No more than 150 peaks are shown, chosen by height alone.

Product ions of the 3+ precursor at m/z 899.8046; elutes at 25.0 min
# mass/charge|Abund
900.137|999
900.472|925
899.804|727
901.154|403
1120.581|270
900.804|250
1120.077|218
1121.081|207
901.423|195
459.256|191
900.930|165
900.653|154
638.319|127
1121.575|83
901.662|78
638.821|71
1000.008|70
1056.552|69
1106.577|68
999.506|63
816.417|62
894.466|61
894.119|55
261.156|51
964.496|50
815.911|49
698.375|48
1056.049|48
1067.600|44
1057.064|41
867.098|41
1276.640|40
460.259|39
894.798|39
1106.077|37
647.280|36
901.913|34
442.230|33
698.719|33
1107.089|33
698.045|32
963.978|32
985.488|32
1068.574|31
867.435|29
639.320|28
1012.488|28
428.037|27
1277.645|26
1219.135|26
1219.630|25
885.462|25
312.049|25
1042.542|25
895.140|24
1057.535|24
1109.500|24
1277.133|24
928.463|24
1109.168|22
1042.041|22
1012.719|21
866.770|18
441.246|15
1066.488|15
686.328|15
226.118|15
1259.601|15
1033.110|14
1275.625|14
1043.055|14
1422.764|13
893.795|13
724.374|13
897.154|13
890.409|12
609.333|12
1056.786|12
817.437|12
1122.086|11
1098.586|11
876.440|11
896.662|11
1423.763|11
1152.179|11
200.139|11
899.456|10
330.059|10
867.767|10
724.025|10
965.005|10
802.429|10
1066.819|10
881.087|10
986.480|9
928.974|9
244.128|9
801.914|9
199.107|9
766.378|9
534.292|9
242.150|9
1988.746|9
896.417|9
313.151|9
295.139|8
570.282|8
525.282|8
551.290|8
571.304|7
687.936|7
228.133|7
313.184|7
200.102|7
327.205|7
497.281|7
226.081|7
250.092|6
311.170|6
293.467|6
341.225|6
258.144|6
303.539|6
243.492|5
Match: no peptide assigned
Neutral mass: 2696.392 Da

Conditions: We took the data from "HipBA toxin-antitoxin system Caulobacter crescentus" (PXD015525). The sample was prepared from Caulobacter vibrioides NA1000. Peptides were produced with trypsin as the protease. The fragmentation method was HCD, and the measurements were made on Q Exactive.